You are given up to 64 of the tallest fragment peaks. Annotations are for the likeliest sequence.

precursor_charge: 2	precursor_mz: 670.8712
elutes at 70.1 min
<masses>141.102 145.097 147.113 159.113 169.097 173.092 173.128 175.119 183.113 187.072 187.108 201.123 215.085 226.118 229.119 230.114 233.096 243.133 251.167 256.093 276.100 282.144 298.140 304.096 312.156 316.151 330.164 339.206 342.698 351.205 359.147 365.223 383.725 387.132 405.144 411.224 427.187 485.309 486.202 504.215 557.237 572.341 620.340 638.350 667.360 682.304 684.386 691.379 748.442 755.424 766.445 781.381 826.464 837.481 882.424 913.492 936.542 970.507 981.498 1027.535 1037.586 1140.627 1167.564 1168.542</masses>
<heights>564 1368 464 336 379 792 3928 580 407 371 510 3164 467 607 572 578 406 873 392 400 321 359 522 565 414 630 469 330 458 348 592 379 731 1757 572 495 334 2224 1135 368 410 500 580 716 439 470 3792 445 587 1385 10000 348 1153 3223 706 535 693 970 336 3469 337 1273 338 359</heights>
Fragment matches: 175.119 -> y1 +R, 684.386 -> y6, 755.424 -> y7 +A, 826.464 -> y8 +A, 913.492 -> y9 +S, 970.507 -> y10 +G, 1027.535 -> y11 +G, 1140.627 -> y12 +I, 201.123 -> b2 +TV, 667.360 -> y6-NH3, 183.113 -> b2-H2O, 173.128 -> a2, 230.114 -> internal SAA
Match: TVIGGSAAPPAMIR (99%)
PTMs: none
Formula: C58H101N17O17S
Precursor error: -0.3 ppm
Bonds covered: 8 of 13
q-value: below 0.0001
From protein: Acyl-CoA synthetase (AMP-forming)/AMP-acid ligase II (Rmet_1863, Q1LM84)
Organism: Cupriavidus metallidurans

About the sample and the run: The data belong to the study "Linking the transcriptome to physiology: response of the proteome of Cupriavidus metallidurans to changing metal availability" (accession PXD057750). The sample analysed here came from Cupriavidus metallidurans CH34. Conditions of this sample: medium: Tris-buffered mineral salt medium with sodium gluconate. Digestion was done with trypsin. Instrument and fragmentation method: Orbitrap Exploris 480, HCD.